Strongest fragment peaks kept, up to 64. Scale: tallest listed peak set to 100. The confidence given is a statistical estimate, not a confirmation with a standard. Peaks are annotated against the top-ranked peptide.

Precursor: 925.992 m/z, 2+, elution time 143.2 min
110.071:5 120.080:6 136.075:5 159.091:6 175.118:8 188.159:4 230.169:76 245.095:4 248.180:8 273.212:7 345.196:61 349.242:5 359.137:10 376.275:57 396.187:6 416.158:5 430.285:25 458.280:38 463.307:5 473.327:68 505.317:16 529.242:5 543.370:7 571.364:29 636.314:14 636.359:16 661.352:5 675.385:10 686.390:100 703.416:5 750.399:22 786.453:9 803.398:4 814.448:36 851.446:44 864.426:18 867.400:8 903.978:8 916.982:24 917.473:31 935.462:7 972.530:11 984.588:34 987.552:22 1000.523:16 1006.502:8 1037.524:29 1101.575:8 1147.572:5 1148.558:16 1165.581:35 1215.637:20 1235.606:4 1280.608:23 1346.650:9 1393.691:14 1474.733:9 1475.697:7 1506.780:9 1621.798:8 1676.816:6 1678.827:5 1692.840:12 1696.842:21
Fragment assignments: immonium W 159.091; cleaved tag 230.169; b1 345.196; y1 376.275; a2 430.285; b2 458.280; y2 505.317; a3 543.370; b3 571.364; y3 636.359; b4 686.390; y4 750.399; a5 786.453; b5 814.448; y5 851.446; p-H2O++ 916.982; p-NH3++ 917.473; a6 972.530; b6 1000.523; y6 1037.524; b7 1101.575; y7-H2O 1147.572; y7-NH3 1148.558; y7 1165.581; y8 1280.608; b9 1346.650; y9 1393.691; b10 1475.697; y10 1506.780
Hits: {"[TMT6plex]-DILDQWTNMEK[TMT6plex]": "99%"}
Modifications: a TMT 6/10/11-plex tag on the N-terminus and a TMT 6/10/11-plex tag on K11 | Molecular formula: C76[13C]8H133N17[15N]2O25S | Source protein: medium-chain acyl-CoA ligase (ACSM3, A0ABI7Z2V9) | Residues: 63-73 | Protein's organism: Felis catus

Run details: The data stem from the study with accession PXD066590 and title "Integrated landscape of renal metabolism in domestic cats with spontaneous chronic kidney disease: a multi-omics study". Species sampled: Felis catus. Tissue bead-beaten in RIPA, spiked with beta-lactoglobulin, reduced, alkylated, acetone precipitated, trypsin/Lys-C digested, TMT 6-plex labelled, pooled, RP and SCX cleaned; nanoLC-MS/MS on Orbitrap Fusion Lumos, three injections per TMT set. Recorded for this sample: material: kidney cortex. The protein sample was treated with trypsin for digestion. Which instrument? Orbitrap Fusion Lumos.